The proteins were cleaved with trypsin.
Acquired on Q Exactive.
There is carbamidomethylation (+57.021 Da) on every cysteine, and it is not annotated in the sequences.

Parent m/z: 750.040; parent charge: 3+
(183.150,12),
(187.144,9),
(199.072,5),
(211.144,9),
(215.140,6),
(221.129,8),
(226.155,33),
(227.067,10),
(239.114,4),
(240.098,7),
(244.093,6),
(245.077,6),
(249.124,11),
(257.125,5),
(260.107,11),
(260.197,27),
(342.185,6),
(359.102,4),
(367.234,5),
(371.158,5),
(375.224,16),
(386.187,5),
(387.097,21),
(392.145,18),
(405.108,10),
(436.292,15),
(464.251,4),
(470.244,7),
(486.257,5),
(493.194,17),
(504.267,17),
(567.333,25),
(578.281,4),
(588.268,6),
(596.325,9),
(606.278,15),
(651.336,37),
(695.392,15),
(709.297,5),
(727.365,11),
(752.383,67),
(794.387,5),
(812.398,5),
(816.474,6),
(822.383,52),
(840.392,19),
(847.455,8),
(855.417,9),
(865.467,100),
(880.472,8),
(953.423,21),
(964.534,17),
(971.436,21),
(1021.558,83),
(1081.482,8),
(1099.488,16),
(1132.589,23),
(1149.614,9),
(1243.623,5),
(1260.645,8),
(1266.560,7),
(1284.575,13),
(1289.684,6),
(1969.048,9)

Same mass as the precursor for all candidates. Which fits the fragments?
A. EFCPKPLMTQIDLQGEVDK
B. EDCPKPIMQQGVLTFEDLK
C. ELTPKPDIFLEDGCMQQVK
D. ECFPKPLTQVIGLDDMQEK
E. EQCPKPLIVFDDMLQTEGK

B = EDCPKPIMQQGVLTFEDLK.

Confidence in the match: 99%
Peak annotations: {"PI-CO internal": 183.150, "LT-CO internal": 187.144, "PI internal": 211.144, "LT internal": 215.140, "TF-CO internal": 221.129, "PK internal": 226.155, "b2-H2O": 227.067, "b2": 245.077, "TF internal": 249.124, "QQ internal": 257.125, "MQ internal": 260.107, "y2": 260.197, "PIM internal": 342.185, "y3": 375.224, "CPK internal": 386.187, "b3-H2O": 387.097, "FED internal": 392.145, "b3": 405.108, "PKPI internal": 436.292, "PIMQ internal": 470.244, "y4-H2O": 486.257, "TFED internal": 493.194, "y4": 504.267, "PKPIM internal": 567.333, "y5": 651.336, "PKPIMQ internal": 695.392, "b6-H2O": 709.297, "y6": 752.383, "a7": 812.398, "b7-H2O": 822.383, "b7": 840.392, "y7-H2O": 847.455, "y7": 865.467, "b8-H2O": 953.423, "y8": 964.534, "b8": 971.436, "y9": 1021.558, "b9-H2O": 1081.482, "b9": 1099.488, "y10-NH3": 1132.589, "y10": 1149.614, "y11-NH3": 1260.645, "b11-H2O": 1266.560, "b11": 1284.575}